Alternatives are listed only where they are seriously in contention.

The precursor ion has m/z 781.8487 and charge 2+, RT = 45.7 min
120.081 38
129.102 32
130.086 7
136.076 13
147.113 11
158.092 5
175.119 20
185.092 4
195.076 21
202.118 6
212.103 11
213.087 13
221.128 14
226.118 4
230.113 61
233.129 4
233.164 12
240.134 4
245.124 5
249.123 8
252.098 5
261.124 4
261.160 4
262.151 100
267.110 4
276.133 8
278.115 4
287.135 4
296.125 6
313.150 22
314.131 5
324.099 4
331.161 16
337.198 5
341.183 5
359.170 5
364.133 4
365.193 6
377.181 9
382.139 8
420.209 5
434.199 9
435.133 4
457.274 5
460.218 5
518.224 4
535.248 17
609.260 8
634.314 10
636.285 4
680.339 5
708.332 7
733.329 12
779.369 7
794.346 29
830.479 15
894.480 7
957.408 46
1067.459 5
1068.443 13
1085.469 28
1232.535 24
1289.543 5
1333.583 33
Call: TQTFQYC(cam)VTGDSR (99%)
Modifications: carbamidomethylation on C7
Molecular formula: C65H99N19O24S
Calculated monoisotopic mass: 1561.6831 Da
Share of listed intensity explained: 71%
Bonds covered: 11 of 12
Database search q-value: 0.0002
Observed mass: 1561.683 Da
Order taken from the database: T1-Q2
Explained peaks: 175.119: y1, 262.151: y2, 377.181: y3, 434.199: y4, 535.248: y5, 634.314: y6, 794.346: y7, 957.408: y8, 1085.469: y9, 1232.535: y10, 1333.583: y11, 230.113: b2, 331.161: b3, 158.092: y1-NH3, 245.124: y2-NH3, 359.170: y3-H2O, 518.224: y5-NH3, 1067.459: y9-H2O, 1068.443: y9-NH3, 212.103: b2-H2O, 213.087: b2-NH3, 313.150: b3-H2O, 314.131: b3-NH3, 460.218: b4-H2O, 202.118: a2, 221.128: internal TF-CO, 249.123: internal TF, 276.133: internal FQ, 324.099: internal YC(cam), 120.081: immonium F, 136.076: immonium Y

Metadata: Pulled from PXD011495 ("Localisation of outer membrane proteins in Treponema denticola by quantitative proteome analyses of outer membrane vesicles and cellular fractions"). Taxonomy: Treponema denticola ATCC 35405. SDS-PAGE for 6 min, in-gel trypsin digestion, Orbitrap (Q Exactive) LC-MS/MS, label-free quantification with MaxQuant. Sample conditions: strain: ATCC 35405. Protease: trypsin. For these measurements the instrument was Q Exactive.